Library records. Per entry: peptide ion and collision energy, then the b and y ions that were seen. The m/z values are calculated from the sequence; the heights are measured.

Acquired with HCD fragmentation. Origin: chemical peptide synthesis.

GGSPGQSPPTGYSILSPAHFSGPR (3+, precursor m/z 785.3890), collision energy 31
175.119[5] (y1+)
202.082[1] (b3+)
272.172[3] (y2+)
299.135[27] (b4+)
329.193[5] (y3+)
350.680[17] (y6++)
356.156[1] (b5+)
416.225[12] (y4+)
434.725[43] (y8++)
478.241[35] (y9++)
484.215[2] (b6+)
534.783[11] (y10++)
563.294[19] (y5+)
591.325[5] (y11++)
668.300[26] (b8+)
700.353[16] (y6+)
716.373[3] (y13++)
744.883[5] (y14++)
771.390[10] (y7+)
843.934[37] (y16++)
866.400[6] (b10+)
868.442[100] (y8+)
892.460[6] (y17++)
923.422[10] (b11+)
955.474[68] (y9+)
1028.516[20] (y20++)
1068.558[41] (y10+)
1086.485[7] (b12+)
1173.517[13] (b13+)
1181.643[8] (y11+)
1268.675[14] (y12+)
1286.601[11] (b14+)
1399.685[2] (b15+)
1431.738[3] (y13+)
1486.717[2] (b16+)
1488.759[2] (y14+)
1589.807[2] (y15+)
1686.860[4] (y16+)

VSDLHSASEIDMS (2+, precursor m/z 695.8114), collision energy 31
106.050[5] (y1+)
187.108[13] (b2+)
237.090[42] (y2+)
302.135[4] (b3+)
352.117[4] (y3+)
415.219[2] (b4+)
463.714[13] (b9++)
520.256[4] (b10++)
552.278[26] (b5+)
577.770[30] (b11++)
639.310[31] (b6+)
643.290[2] (b12++)
710.347[20] (b7+)
797.379[14] (b8+)
926.421[61] (b9+)
1039.505[20] (b10+)
1154.532[100] (b11+)

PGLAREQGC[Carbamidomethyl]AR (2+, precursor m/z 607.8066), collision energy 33
155.081[52] (b2+)
175.119[100] (y1+)
246.156[13] (y2+)
268.166[30] (b3+)
339.203[9] (b4+)
463.208[13] (y4+)
474.227[10] (y8++)
485.232[11] (b9++)
495.304[12] (b5+)
520.751[10] (b10++)
559.280[16] (y10++)
591.267[88] (y5+)
624.346[48] (b6+)
720.309[64] (y6+)
752.405[10] (b7+)
809.426[10] (b8+)
1040.494[60] (b10+)

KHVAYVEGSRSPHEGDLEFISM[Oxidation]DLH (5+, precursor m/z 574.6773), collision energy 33
156.077[98] (y1+)
218.637[1] (b4++)
266.115[1] (y4++)
266.161[16] (b2+)
269.161[27] (y2+)
309.631[19] (y5++)
365.230[13] (b3+)
366.173[6] (y6++)
384.188[20] (y3+)
414.224[1] (b7++)
436.267[4] (b4+)
439.707[1] (y7++)
483.585[2] (b13+++)
486.251[2] (b9++)
526.599[4] (b14+++)
531.223[16] (y4+)
545.606[3] (b15+++)
564.301[1] (b10++)
583.948[81] (b16+++)
599.330[11] (b5+)
607.817[3] (b11++)
618.255[100] (y5+)
621.643[21] (b17+++)
664.657[53] (b18+++)
713.680[5] (b19+++)
724.873[8] (b13++)
731.339[14] (y6+)
779.846[2] (y13++)
789.395[5] (b14++)
817.905[1] (b15++)
827.441[3] (b7+)
875.419[14] (b16++)
878.408[3] (y7+)
931.961[6] (b17++)
996.482[19] (b18++)
1070.016[2] (b19++)

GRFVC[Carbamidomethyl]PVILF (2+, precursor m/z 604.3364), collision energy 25
166.086[21] (y1+)
279.170[42] (y2+)
310.652[1] (b5++)
359.179[6] (b6++)
392.254[4] (y3+)
408.713[37] (b7++)
460.267[3] (b4+)
465.255[56] (b8++)
521.797[23] (b9++)
588.376[3] (y5+)
620.297[12] (b5+)
748.406[1] (y6+)
816.419[47] (b7+)
847.475[1] (y7+)
929.503[100] (b8+)
1042.587[17] (b9+)

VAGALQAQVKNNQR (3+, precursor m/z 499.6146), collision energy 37
171.113[64] (b2+)
175.119[44] (y1+)
228.134[33] (b3+)
299.171[11] (b4+)
303.178[12] (y2+)
417.220[56] (y3+)
443.746[8] (y7++)
479.265[23] (y8++)
531.263[52] (y4+)
543.294[18] (y9++)
599.836[20] (y10++)
635.355[6] (y11++)
659.358[80] (y5+)
663.865[29] (y12++)
699.384[20] (y13++)
758.427[64] (y6+)
886.485[60] (y7+)
957.522[100] (y8+)
1085.581[38] (y9+)

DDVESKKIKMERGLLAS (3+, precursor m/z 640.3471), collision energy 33
106.050[72] (y1+)
177.087[49] (y2+)
231.061[80] (b2+)
330.130[33] (b3+)
459.172[9] (b4+)
502.781[14] (y9++)
522.290[19] (b9++)
546.204[3] (b5+)
559.324[3] (y10++)
587.810[3] (b10++)
616.378[8] (y6+)
623.371[16] (y11++)
652.332[3] (b11++)
687.419[16] (y12++)
730.382[6] (b12++)
730.935[62] (y13++)
745.420[18] (y7+)
758.893[4] (b13++)
795.456[100] (y14++)
802.394[12] (b7+)
815.435[47] (b14++)
844.990[52] (y15++)
871.977[69] (b15++)
876.461[47] (y8+)
902.503[5] (y16++)
907.496[52] (b16++)
915.478[10] (b8+)
1004.556[28] (y9+)
1117.640[15] (y10+)
1245.735[5] (y11+)

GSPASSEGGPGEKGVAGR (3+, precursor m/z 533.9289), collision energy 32
145.061[6] (b2+)
175.119[4] (y1+)
232.140[2] (y2+)
242.114[13] (b3+)
294.185[2] (y6++)
303.178[3] (y3+)
313.151[6] (b4+)
400.183[2] (b5+)
459.267[9] (y5+)
464.254[5] (y10++)
492.765[23] (y11++)
557.286[14] (y12++)
587.362[5] (y6+)
600.802[45] (y13++)
644.318[100] (y14++)
679.837[56] (y15++)
713.334[3] (b17++)
728.363[18] (y16++)
870.479[3] (y9+)
984.522[3] (y11+)

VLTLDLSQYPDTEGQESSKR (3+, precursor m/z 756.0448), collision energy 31
175.119[9] (y1+)
213.160[41] (b2+)
239.143[1] (y4++)
303.214[2] (y2+)
314.207[18] (b3+)
390.246[2] (y3+)
396.204[3] (y7++)
427.292[1] (b4+)
460.725[1] (y8++)
477.278[8] (y4+)
511.249[7] (y9++)
542.318[5] (b5+)
568.763[3] (y10++)
606.321[7] (y5+)
617.289[52] (y11++)
655.403[1] (b6+)
698.821[33] (y12++)
734.379[4] (y6+)
762.850[6] (y13++)
791.401[22] (y7+)
806.366[29] (y14++)
862.908[18] (y15++)
920.421[37] (y16++)
920.443[37] (y8+)
976.963[12] (y17++)
1021.491[19] (y9+)
1027.487[30] (y18++)
1084.029[2] (y19++)
1136.518[9] (y10+)
1233.571[100] (y11+)
1396.634[19] (y12+)
1524.693[4] (y13+)
1611.724[3] (y14+)

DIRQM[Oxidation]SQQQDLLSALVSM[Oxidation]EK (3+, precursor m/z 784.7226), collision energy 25
147.113[17] (y1+)
229.118[10] (b2+)
374.176[11] (b6++)
423.191[9] (y3+)
502.235[14] (b8++)
510.223[26] (y4+)
566.264[17] (b9++)
609.291[35] (y5+)
623.778[78] (b10++)
660.313[10] (b5+)
680.320[68] (b11++)
722.375[38] (y6+)
736.862[31] (b12++)
780.378[25] (b13++)
793.412[41] (y7+)
815.896[9] (b14++)
872.438[24] (b15++)
875.404[18] (b7+)
880.444[100] (y8+)
993.529[39] (y9+)
1221.640[10] (y11+)
1246.548[11] (b10+)
1359.632[11] (b11+)

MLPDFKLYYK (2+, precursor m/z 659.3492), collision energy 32
147.113[11] (y1+)
245.132[13] (b2+)
310.176[8] (y2+)
431.247[5] (y6++)
473.239[7] (y3+)
488.761[4] (y7++)
537.287[100] (y8++)
586.324[10] (y4+)
593.829[5] (y9++)
714.419[6] (y5+)
732.375[1] (b6+)
845.459[1] (b7+)
861.487[17] (y6+)
976.514[11] (y7+)
1008.522[1] (b8+)
1073.567[41] (y8+)
1186.651[1] (y9+)

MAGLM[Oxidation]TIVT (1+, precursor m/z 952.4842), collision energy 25
203.085[1] (b2+)
219.134[2] (y2+)
260.106[4] (b3+)
373.190[10] (b4+)
520.226[40] (b5+)
580.301[7] (y5+)
621.273[43] (b6+)
734.358[100] (b7+)
833.426[76] (b8+)

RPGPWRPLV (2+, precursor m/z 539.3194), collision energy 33
118.086[9] (y1+)
231.170[7] (y2+)
254.161[21] (b2+)
328.223[33] (y3+)
375.712[59] (b6++)
461.269[30] (y8++)
480.780[34] (b8++)
594.315[22] (b5+)
750.416[8] (b6+)
767.456[9] (y6+)
824.478[20] (y7+)
921.531[100] (y8+)